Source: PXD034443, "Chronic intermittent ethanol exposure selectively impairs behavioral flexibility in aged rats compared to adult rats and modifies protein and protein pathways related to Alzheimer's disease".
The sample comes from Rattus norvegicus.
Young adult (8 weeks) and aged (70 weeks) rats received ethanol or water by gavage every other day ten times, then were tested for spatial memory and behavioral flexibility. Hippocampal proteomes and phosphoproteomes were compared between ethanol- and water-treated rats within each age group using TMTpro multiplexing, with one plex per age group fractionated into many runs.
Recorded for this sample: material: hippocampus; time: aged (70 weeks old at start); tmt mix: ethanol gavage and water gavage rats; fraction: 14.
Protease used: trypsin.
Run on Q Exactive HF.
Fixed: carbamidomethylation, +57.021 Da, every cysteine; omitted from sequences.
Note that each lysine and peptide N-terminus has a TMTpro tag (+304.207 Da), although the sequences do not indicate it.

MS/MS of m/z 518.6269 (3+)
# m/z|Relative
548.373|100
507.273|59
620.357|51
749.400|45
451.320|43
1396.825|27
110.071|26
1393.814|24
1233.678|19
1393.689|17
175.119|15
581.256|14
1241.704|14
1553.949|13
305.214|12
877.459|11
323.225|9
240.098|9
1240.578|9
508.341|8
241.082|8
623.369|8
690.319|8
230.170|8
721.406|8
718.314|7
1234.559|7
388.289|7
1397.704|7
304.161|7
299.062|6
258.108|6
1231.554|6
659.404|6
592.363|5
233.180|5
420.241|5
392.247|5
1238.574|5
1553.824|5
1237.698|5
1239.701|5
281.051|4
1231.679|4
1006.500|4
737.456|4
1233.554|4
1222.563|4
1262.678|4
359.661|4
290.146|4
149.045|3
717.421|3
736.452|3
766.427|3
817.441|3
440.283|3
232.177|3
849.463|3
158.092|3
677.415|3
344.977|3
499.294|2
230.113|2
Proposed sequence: SDLEQEPK [confident]
Modified residues: only the fixed ones; Molecular formula: C55[13C]14H114N12[15N]4O23; Theoretical neutral mass: 1552.8594 Da; Precursor mass error: -0.3 ppm; Explained intensity: 51%; Bond coverage: 7 of 7; Species: Rattus norvegicus
Assignments:
m/z 230.113: internal EQ-CO
m/z 240.098: internal EQ-H2O
m/z 258.108: internal EQ
m/z 305.214: whole tag
m/z 392.247: b1
m/z 451.320: y1
m/z 507.273: b2
m/z 548.373: y2
m/z 592.363: a3
m/z 620.357: b3
m/z 659.404: y3-H2O
m/z 677.415: y3
m/z 721.406: a4
m/z 749.400: b4
m/z 849.463: a5
m/z 877.459: b5
m/z 1006.500: b6